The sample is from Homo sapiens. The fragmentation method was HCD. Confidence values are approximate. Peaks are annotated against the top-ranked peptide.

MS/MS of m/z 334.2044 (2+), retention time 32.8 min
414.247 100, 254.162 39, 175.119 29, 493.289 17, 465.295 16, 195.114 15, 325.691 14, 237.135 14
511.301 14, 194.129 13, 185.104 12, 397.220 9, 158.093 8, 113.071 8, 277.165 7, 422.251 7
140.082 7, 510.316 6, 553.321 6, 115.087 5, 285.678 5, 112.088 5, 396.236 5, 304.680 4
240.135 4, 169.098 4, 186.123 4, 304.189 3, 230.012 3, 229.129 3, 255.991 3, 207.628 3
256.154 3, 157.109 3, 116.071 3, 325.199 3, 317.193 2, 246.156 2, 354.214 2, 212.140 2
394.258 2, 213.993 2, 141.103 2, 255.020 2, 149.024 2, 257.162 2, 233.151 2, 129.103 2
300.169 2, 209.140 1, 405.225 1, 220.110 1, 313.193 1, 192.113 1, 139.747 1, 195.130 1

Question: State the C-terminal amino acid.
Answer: R = arginine.

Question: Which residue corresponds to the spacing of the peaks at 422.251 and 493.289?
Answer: The residue mass of alanine (A) is 71.037, which matches the gap of 71.038.

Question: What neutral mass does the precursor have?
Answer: 666.394 Da, from (m/z − 1.00728) × 2.

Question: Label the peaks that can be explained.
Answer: 175.119 [y1] | 246.156 [y2] | 317.193 [y3] | 414.247 [y4] | 207.628 [y4^2+] | 511.301 [y5] | 256.154 [y5^2+] | 254.162 [b2] | 422.251 [b4] | 493.289 [b5] | 157.109 [y1-H2O] | 158.093 [y1-NH3] | 229.129 [y2-NH3] | 300.169 [y3-NH3] | 396.236 [y4-H2O] | 397.220 [y4-NH3] | 237.135 [b2-NH3] | 405.225 [b4-NH3] | 394.258 [a4] | 465.295 [a5] | 325.199 [precursor-H2O^2+] | 325.691 [precursor-NH3^2+] | 141.103 [internal-PA-CO] | 169.098 [internal-PA] | 195.114 [internal-PP] | 240.135 [internal-PAA] | 112.088 [R-NH3 immonium]

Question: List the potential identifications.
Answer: {"RPPAAR": "fairly confident, 95%"}